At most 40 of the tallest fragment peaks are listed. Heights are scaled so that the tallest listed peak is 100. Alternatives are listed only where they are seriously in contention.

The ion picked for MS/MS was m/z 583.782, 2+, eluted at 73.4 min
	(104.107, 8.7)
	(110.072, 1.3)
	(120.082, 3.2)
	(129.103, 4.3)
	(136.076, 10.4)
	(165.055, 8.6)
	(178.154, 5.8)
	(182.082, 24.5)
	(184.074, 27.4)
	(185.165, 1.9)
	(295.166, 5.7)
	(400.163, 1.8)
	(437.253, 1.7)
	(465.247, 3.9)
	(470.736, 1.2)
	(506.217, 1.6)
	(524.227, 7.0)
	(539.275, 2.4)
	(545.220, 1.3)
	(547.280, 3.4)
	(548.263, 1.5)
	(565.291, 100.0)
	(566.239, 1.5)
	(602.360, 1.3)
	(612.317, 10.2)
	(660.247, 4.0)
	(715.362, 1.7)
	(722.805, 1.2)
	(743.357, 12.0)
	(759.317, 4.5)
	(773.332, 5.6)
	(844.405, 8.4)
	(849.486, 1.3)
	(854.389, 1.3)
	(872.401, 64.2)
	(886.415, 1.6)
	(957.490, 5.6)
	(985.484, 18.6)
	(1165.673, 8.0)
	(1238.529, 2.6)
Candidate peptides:
1. LVDHFMELY, 99%
Mods: none
Molecular formula: C55H79N11O15S
Intensity explained: 47%
Bonds covered: 5 of 8
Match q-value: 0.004
Measured neutral mass: 1165.549 Da
Residues the ladder does not order: L1-H4
Matched peaks: 110.072 is H immonium | 120.082 is F immonium | 136.076 is Y immonium | 182.082 is y1 | 185.165 is a2 | 295.166 is y2 | 400.163 is internal DHF | 437.253 is a4 | 465.247 is b4 | 545.220 is internal HFME | 612.317 is b5 | 715.362 is a6 | 743.357 is b6 | 844.405 is a7 | 854.389 is b7-H2O | 872.401 is b7 | 957.490 is a8 | 985.484 is b8

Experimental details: The sample originates from Homo sapiens. Sample conditions: strain: HCT116; material: colon cancer cells. Undigested sample; no protease applied. Source instrument: Orbitrap Fusion Lumos.